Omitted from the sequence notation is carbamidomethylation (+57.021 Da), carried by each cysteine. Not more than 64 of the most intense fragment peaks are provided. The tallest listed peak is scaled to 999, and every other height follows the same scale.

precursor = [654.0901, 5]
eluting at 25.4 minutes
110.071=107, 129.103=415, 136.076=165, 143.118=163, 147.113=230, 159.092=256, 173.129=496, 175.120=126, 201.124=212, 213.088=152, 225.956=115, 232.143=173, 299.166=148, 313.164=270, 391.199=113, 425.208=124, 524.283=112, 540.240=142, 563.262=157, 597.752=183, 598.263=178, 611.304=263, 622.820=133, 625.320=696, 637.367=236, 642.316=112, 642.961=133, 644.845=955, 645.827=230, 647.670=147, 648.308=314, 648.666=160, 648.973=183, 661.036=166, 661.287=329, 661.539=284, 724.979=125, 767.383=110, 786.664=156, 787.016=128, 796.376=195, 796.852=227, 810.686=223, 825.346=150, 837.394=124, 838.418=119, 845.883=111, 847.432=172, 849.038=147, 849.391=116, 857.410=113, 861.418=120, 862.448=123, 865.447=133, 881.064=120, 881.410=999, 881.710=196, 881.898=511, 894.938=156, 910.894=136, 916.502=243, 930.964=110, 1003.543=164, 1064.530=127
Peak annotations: 110.07 = imm(H); 159.09 = imm(W); 175.12 = y1; 232.14 = y2; 313.16 = b5++; 540.24 = y9++; 597.75 = y10++; 598.26 = y5; 625.32 = b5; 724.98 = y20+++; 787.02 = y21+++; 810.69 = y22+++; 825.35 = y15++; 837.39 = b7; 849.04 = y23+++; 881.90 = y16++
Ranked matches:
* WRPGQPDAWTN(deam)HGLGPGDEDCAHLHNDGR [uncertain]
* WRPGQPDAWTNHGLGPGDEDCAHLHN(deam)DGR [outside chance]
* WRPGQPDAWTNHGLGPGDEDCAHLHNDGR with an M+1 precursor [outside chance]
Precursor neutral mass: 3265.414 Da

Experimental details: Sample source (organism): Scophthalmus maximus. Sample conditions: material: liver lipid droplets; time: 48 hours post-injection; treatment: PBS injection (control). Digestion of the proteins employed trypsin. Fragment spectra were generated by HCD and measured on Q Exactive HF.